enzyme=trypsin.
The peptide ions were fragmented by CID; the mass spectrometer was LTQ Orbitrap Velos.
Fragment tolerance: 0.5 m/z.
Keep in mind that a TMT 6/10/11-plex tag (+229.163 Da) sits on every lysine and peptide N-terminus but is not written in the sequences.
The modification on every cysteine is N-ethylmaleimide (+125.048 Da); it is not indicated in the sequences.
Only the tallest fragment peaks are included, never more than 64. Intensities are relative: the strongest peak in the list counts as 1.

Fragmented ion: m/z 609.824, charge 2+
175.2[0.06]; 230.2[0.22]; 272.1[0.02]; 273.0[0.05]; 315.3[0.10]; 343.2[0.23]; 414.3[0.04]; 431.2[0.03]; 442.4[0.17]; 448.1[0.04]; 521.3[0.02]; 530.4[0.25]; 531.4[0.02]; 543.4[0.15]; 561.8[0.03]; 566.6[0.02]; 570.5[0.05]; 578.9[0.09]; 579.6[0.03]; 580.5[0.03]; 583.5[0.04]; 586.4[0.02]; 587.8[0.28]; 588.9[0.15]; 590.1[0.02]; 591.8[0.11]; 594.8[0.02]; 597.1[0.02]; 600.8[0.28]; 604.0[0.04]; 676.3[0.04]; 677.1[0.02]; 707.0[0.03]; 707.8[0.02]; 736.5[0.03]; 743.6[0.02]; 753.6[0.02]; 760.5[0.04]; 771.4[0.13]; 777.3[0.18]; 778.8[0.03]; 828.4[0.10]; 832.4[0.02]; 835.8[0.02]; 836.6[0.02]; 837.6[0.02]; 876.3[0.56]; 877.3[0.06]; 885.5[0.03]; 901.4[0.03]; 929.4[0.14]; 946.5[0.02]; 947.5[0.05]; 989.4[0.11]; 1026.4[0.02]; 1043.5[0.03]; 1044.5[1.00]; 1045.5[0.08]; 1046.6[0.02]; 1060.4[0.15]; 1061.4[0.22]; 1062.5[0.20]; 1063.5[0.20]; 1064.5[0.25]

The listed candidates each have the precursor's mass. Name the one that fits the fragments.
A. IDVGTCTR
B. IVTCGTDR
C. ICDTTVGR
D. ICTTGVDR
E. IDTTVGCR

B, sequence IVTCGTDR. Matched b and y ions: 4 for A, 12 for B, 4 for C, 5 for D and 4 for E.

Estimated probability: 99%
Identified fragments: [(175.2, "y1"), (272.1, "y2-18"), (273.0, "y2-17"), (315.3, "a1"), (343.2, "b1"), (414.3, "a2"), (431.2, "y4-17"), (442.4, "b2"), (448.1, "y4"), (543.4, "b3"), (600.8, "precursor-18^2"), (676.3, "y5"), (771.4, "b4"), (777.3, "y6"), (828.4, "b5"), (876.3, "y7"), (877.3, "y7+i"), (901.4, "a6"), (929.4, "b6"), (1026.4, "b7-18"), (1044.5, "b7"), (1045.5, "b7+i")]